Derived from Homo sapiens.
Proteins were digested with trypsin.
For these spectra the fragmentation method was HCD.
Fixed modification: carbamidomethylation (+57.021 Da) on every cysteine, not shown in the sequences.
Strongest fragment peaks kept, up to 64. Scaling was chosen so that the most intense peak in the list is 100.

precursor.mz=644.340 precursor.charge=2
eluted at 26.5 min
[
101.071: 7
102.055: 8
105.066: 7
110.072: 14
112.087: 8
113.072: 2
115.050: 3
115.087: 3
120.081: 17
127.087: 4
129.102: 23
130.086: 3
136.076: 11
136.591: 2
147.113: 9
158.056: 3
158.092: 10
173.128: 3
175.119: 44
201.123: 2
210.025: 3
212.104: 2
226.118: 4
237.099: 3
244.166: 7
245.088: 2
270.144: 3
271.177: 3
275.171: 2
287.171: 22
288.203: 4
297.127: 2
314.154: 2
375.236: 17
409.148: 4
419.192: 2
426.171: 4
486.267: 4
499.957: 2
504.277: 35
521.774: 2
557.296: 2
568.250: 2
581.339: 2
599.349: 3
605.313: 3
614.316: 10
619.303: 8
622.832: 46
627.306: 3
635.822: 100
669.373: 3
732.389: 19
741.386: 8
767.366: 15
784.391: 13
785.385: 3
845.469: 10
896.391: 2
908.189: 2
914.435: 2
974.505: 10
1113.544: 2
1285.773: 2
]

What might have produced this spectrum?
(carb)-NREILDESLR (0.90)

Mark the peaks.
175.119 [y1] | 288.203 [y2] | 375.236 [y3] | 504.277 [y4] | 619.303 [y5] | 732.389 [y6] | 845.469 [y7] | 974.505 [y8] | 158.056 [b1] | 314.154 [b2] | 669.373 [b5] | 784.391 [b6] | 1113.544 [b9] | 158.092 [y1-NH3] | 271.177 [y2-NH3] | 486.267 [y4-H2O] | 557.296 [y9-NH3++] | 297.127 [b2-NH3] | 426.171 [b3-NH3] | 767.366 [b6-NH3] | 635.822 [prec-NH3++] | 173.128 [internal SL-CO] | 201.123 [internal SL] | 102.055 [immonium E] | 112.087 [immonium R-NH3]

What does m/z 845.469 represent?
The identity of the m/z 845.469 peak is y7: the last 7 residues (ILDESLR), charge 1+.